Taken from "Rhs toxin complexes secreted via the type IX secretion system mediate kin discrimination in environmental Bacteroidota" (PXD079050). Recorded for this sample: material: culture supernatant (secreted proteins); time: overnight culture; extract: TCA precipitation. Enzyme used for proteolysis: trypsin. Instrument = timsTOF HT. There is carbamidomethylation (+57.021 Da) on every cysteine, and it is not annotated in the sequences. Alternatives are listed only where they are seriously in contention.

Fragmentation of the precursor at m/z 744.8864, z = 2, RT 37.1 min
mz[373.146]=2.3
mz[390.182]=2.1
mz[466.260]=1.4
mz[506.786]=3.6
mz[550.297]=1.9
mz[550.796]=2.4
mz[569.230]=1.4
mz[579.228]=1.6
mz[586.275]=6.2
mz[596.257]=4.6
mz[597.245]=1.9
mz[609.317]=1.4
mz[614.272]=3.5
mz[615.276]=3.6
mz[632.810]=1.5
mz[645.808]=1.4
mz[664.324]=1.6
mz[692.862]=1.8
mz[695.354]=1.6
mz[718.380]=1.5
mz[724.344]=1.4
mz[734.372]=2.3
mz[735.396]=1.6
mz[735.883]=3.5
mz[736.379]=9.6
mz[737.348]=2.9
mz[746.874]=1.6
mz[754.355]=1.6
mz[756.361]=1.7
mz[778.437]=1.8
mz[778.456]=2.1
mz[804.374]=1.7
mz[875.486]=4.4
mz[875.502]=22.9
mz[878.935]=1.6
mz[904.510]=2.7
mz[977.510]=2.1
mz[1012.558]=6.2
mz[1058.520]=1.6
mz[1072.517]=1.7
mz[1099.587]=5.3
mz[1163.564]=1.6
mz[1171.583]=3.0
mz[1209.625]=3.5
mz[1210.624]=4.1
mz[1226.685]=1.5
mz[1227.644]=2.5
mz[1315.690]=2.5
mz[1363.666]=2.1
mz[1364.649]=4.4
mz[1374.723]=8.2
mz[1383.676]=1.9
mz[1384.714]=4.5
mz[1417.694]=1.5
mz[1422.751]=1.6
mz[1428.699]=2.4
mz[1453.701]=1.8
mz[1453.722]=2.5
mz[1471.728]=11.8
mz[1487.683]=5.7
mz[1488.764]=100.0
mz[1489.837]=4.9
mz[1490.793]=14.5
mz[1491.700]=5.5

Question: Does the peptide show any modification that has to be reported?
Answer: Modifications to report: none.

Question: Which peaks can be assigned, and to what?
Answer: y6 at 778.437, y7 +P at 875.502, y8 +H at 1012.558, y8^2 at 506.786, y9 +S at 1099.587, y9^2 at 550.297, y10 +Q at 1227.644, y11 +F at 1374.723, b3 +NFQ at 390.182, b5 +SH at 614.272, b9 at 1072.517, y10-H2O at 1209.625, y10-NH3 at 1210.624, b3-NH3 at 373.146, b5-H2O at 596.257, b5-NH3 at 597.245, a5 at 586.275, precursor-H2O^2 at 735.883, precursor-NH3^2 at 736.379, precursor at 1488.764, y9^2 iso1 at 550.796

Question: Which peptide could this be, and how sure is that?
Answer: NFQSHPFLTLER
Posterior probability: 99%
Also possible: none found

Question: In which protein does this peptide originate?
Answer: Outer membrane translocation and assembly module TamA (D1632_18065, A0A3M7L9I4), residues 193 to 204; the same sequence is also encoded elsewhere (other genes: 1).

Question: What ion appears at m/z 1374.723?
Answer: m/z 1374.723 is assigned as y11, that is, the last 11 residues (FQSHPFLTLER), charge 1+.

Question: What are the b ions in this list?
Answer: b3, b5 and b9.

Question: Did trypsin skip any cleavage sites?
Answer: No missed sites.